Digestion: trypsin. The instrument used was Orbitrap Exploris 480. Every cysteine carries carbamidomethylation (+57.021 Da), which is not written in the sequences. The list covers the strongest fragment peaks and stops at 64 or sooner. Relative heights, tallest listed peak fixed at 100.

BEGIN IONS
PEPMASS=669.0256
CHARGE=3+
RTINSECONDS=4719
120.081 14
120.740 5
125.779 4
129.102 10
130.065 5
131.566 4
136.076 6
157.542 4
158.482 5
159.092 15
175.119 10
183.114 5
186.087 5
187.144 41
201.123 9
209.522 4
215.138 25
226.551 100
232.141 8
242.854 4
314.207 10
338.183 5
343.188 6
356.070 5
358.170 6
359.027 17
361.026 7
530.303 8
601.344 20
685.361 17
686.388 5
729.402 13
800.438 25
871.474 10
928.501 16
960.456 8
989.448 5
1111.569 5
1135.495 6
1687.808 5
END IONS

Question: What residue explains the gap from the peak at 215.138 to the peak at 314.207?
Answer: Delta = 99.069; match: valine (V) (residue mass 99.068).

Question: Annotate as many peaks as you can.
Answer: 120.081 (imm F) | 175.119 (y1) | 187.144 (a2) | 215.138 (b2) | 314.207 (b3) | 530.303 (y4) | 601.344 (y5) | 729.402 (y6) | 800.438 (y7) | 871.474 (y8) | 928.501 (y9)

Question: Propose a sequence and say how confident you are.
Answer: TIVFLGFGNQGAAQAQNLR [99%]

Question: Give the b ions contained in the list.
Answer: b2 and b3.

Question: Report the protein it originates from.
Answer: Acetohydroxy-acid reductoisomerase (DAEQUDRAFT_722461, A0A165T2U1, Daedalea quercina), residues 21 to 39; number of other genes with the same peptide: 1.

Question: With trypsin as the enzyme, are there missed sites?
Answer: The peptide contains none.